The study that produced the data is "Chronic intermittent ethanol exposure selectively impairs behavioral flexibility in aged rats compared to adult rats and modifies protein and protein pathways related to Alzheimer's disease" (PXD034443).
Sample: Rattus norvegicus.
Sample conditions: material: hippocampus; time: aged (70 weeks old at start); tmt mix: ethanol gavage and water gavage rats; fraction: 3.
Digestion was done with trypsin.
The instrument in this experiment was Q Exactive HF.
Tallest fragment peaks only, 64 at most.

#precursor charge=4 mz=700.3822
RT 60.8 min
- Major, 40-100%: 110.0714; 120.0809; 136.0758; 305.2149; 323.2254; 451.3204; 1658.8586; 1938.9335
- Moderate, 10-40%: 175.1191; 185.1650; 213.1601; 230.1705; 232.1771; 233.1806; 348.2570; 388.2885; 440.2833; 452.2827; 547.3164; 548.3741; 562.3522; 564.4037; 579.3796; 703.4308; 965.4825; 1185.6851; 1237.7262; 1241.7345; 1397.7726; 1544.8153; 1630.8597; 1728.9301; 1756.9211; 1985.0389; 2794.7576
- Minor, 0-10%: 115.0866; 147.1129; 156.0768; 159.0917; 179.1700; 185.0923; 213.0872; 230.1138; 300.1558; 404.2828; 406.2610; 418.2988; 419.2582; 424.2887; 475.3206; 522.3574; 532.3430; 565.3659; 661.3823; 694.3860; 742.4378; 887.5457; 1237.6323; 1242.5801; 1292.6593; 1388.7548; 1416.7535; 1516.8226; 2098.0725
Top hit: (tmtpro)-NQFPAERPTAQNVLDAYQK(tmtpro)
Probability correct: 0.99
Chemical formula: C112[13C]14H198N30[15N]4O37; Calculated mass: 2797.5008 Da; Mass error: -0.4 ppm; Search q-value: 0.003; From protein: Protein O-mannose kinase (Pomk, Q4V8A9); Residues: 314-332; Stretches of unproven order: P4-A10, V13-A16
Explained peaks:
  120.0809 immonium F
  136.0758 immonium Y
  300.1558 int(LDA)
  305.2149 tag ion
  419.2582 b1
  451.3204 y1
  547.3164 b2
  562.3522 y2-NH3
  579.3796 y2
  694.3860 b3
  742.4378 y3
  1388.7548 a10
  1416.7535 b10
  1516.8226 a11
  1544.8153 b11
  1630.8597 a12
  1658.8586 b12